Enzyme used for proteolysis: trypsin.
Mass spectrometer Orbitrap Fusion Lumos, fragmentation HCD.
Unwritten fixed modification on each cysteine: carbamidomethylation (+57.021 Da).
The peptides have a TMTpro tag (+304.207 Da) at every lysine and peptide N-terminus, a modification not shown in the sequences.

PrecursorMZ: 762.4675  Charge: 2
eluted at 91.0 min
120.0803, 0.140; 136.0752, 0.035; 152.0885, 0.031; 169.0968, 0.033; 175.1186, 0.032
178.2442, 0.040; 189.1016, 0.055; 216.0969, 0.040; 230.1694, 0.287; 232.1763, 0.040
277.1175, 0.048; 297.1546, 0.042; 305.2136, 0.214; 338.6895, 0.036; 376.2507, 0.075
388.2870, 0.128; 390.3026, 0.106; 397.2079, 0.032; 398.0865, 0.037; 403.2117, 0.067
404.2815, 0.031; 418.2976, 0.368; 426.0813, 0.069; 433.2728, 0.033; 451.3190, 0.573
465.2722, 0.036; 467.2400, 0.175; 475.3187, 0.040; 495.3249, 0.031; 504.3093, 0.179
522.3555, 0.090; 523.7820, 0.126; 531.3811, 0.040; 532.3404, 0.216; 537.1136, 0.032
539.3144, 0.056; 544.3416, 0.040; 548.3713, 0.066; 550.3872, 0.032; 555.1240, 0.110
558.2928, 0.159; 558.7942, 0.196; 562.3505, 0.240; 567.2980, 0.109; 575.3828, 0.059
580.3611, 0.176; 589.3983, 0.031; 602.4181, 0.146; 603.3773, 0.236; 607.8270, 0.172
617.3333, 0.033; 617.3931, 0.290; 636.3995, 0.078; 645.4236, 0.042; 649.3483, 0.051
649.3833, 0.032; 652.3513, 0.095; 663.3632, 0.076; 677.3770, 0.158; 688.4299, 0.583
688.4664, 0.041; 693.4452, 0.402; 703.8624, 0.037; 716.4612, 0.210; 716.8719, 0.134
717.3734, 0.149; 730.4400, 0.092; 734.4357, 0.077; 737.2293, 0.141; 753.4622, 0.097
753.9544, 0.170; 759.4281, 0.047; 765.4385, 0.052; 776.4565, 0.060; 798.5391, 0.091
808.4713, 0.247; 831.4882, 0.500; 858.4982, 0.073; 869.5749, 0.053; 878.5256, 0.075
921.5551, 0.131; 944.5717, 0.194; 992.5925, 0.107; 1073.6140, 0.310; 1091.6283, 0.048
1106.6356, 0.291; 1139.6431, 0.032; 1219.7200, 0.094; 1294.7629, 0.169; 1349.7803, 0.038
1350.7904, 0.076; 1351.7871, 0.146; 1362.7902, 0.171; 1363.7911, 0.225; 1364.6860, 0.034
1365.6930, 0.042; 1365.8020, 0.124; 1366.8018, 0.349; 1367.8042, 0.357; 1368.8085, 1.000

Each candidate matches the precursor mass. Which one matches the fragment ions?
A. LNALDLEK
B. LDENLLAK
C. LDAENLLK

A; LNALDLEK. b and y ions matched: 14 for A, 5 for B and 4 for C.

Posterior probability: 0.99
Annotation: tag ion at 305.2136, a1+ at 390.3026, b1+ at 418.2976, y1+ at 451.3190, b2+ at 532.3404, y2-H2O+ at 562.3505, a3+ at 575.3828, y2+ at 580.3611, b3+ at 603.3773, a4+ at 688.4664, y3+ at 693.4452, b4+ at 716.4612, precursor-H2O++ at 753.4622, precursor-NH3++ at 753.9544, y4+ at 808.4713, b5+ at 831.4882, y5+ at 921.5551, b6+ at 944.5717, y6+ at 992.5925, b7+ at 1073.6140, y7+ at 1106.6356
Probable second peptide in the scan: GLSPAQADSQFLENAK [z=3] - b2+ at 475.3187, y2+ at 522.3555, y3+ at 636.3995, b5+ at 730.4400, y4+ at 765.4385, b6+ at 858.4982, y5+ at 878.5256